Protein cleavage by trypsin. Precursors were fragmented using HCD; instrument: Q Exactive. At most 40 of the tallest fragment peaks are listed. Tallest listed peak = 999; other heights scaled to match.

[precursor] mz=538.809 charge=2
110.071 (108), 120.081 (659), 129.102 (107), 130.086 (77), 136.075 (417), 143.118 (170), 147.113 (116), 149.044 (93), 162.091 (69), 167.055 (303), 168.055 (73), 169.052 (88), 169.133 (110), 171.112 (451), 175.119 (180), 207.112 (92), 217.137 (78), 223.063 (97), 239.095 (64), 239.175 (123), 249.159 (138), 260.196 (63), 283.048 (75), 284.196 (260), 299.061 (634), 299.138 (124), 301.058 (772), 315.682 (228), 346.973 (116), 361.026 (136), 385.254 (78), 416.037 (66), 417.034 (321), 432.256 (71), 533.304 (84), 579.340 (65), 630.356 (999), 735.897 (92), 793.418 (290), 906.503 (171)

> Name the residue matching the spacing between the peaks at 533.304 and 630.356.
Observed 97.052, residue mass 97.053, matched to proline (P).

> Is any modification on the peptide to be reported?
No.

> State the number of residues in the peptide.
10 residues in total.

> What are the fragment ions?
630.356 [y6+], 171.112 [b2+], 136.075 [Y immonium], 793.418 [y7+], 284.196 [b3+], 315.682 [y6++], 175.119 [y1+], 906.503 [y8+], 143.118 [a2+], 533.304 [y5+], 432.256 [y4+]

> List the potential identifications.
VALYPTASVR
Est. probability: 0.99

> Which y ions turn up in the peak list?
y1, y4, y5, y6, y7 and y8.